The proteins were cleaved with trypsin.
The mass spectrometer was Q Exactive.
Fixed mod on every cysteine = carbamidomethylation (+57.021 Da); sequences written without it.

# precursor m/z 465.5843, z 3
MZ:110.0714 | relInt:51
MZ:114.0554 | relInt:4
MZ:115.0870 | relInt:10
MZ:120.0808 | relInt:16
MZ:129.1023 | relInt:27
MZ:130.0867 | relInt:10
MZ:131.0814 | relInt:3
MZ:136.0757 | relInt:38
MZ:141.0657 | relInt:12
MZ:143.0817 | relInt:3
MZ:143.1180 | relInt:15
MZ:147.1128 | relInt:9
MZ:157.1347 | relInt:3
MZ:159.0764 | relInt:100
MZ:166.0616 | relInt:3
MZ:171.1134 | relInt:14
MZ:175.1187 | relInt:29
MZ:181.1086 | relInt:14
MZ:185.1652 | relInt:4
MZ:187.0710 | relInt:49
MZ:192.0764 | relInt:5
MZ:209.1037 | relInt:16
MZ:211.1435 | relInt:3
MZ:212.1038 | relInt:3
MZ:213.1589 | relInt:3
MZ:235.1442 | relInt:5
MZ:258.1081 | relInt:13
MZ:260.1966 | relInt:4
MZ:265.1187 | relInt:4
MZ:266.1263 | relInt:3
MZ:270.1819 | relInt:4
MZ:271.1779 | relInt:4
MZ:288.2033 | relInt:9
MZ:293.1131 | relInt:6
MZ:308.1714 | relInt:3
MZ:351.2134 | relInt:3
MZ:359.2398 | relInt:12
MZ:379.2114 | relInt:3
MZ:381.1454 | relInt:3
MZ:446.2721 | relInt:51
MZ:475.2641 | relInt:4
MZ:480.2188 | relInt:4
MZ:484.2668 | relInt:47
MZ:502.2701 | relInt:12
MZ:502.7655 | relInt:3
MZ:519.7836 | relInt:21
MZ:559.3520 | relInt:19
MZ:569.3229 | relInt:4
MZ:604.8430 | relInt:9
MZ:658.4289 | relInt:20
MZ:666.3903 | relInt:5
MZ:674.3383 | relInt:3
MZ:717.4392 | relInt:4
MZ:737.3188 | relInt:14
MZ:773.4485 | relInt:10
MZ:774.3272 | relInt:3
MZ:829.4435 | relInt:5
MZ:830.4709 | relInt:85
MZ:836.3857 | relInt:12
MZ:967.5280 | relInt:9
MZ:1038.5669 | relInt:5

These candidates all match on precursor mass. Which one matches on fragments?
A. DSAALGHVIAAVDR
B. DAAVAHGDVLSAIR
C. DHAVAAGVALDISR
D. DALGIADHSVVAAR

DAAVAHGDVLSAIR, choice B.

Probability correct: 99%
Identified fragments: 110.0714 [imm. H], 115.0870 [int(AA-28)], 143.0817 [int(AA)], 143.1180 [int(AV-28)], 159.0764 [a2], 171.1134 [int(AV)], 175.1187 [y1], 181.1086 [int(AH-28)], 185.1652 [int(VL-28)], 187.0710 [b2], 209.1037 [int(AH)], 213.1589 [int(VL)], 258.1081 [b3], 266.1263 [int(AHG)], 271.1779 [y2-17], 288.2033 [y2], 308.1714 [int(VAH)], 359.2398 [y3], 379.2114 [int(AVAH)], 446.2721 [y4], 475.2641 [y9-18^2+], 484.2668 [y9^2+], 519.7836 [y10^2+], 559.3520 [y5], 569.3229 [y11^2+], 604.8430 [y12^2+], 658.4289 [y6], 737.3188 [b8], 773.4485 [y7], 830.4709 [y8], 836.3857 [b9], 967.5280 [y9], 1038.5669 [y10]